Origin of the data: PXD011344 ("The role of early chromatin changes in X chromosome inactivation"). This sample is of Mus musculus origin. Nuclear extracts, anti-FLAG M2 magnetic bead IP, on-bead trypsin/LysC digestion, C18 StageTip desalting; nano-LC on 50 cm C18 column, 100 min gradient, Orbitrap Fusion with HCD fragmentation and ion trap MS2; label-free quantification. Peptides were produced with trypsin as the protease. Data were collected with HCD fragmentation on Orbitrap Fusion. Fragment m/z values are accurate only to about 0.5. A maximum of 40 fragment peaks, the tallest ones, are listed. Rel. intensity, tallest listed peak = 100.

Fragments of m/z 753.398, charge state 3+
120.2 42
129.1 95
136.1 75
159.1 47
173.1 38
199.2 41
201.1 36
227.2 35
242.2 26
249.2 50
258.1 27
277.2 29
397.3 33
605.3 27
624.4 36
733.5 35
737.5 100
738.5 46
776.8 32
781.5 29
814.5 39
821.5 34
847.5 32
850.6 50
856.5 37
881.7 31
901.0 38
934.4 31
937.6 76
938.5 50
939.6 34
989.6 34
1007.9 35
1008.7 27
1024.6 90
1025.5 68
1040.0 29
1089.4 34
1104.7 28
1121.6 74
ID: YLSLQQMQELSSILNLSYK (very strong)
Mods: none; Share of listed intensity explained: 56%; Bonds covered: 10 of 18; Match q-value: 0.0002; Precursor neutral mass: 2257.172 Da
Peak labels:
mz,ion
737.5,y(6)
129.1,y(1)-H2O
1024.6,y(9)
937.6,y(8)
136.1,Imm-Y
1121.6,b(9)
1025.5,y(9) isotope
850.6,y(7)
938.5,y(8) isotope
249.2,a(2)
738.5,y(6) isotope
199.2,y(3) 2+
624.4,y(5)
733.5,b(6)
397.3,y(3)
277.2,b(2)
605.3,b(5)